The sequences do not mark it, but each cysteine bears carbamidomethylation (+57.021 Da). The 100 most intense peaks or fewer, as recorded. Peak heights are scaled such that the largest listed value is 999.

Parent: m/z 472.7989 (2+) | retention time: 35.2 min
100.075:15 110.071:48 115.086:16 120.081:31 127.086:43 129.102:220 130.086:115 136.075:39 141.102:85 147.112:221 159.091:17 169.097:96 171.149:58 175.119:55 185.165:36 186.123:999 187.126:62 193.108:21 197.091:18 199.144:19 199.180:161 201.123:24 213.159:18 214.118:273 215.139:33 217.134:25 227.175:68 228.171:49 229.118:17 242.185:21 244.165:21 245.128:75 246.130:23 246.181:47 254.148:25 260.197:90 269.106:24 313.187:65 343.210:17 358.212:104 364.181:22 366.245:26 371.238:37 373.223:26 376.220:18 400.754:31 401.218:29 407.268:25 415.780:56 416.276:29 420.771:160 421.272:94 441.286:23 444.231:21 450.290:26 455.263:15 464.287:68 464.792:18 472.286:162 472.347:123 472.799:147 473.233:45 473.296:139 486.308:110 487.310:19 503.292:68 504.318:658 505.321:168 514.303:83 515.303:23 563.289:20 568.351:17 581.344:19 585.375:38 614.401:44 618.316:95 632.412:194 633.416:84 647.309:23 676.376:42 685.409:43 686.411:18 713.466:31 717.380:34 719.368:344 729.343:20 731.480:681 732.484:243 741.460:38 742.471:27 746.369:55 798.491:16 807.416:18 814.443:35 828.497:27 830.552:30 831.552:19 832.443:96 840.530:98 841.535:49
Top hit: NVVKPFLK
Chance of being right: 99%
Alternative assignments: n/a
Mass error: -2.4 ppm
Source protein: Retinaldehyde-binding protein 1 (RLBP1, P12271)
Cleavage: one end was not made by the enzyme
Fragment ions: 147.11: y1, 260.20: y2, 407.27: y3, 504.32: y4, 632.41: y5, 731.48: y6, 366.25: y6^2, 830.55: y7, 415.78: y7^2, 214.12: b2, 313.19: b3, 441.29: b4, 685.41: b6, 343.21: b6^2, 798.49: b7, 129.10: y1-H2O, 130.09: y1-NH3, 242.19: y2-H2O, 486.31: y4-H2O, 197.09: b2-NH3, 186.12: a2, 464.29: precursor-NH3^2, 472.80: precursor^2, 171.15: int. VV-CO, 199.14: int. VV, 217.13: int. PF-CO, 228.17: int. VK, 245.13: int. PF, 358.21: int. PFL, 373.22: int. KPF, 120.08: Imm-F, 187.13: a2+i, 246.13: int. PF+i, 464.79: precursor-NH3^2+i, 487.31: y4-H2O+i, 505.32: y4+i, 633.42: y5+i, 686.41: b6+i, 732.48: y6+i, 831.55: y7+i

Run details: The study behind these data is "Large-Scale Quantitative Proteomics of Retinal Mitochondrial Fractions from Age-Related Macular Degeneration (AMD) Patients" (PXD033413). The sample under study is from Homo sapiens. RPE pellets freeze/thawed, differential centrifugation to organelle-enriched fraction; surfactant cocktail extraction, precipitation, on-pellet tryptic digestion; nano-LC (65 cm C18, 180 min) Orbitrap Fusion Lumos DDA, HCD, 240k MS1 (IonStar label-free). Experimental condition: material: retinal pigment epithelium, organelle-enriched fraction; clinical group: early AMD (Minnesota Grading System stage 2). Proteolysis was carried out with trypsin. For these measurements the instrument was Orbitrap Fusion Lumos.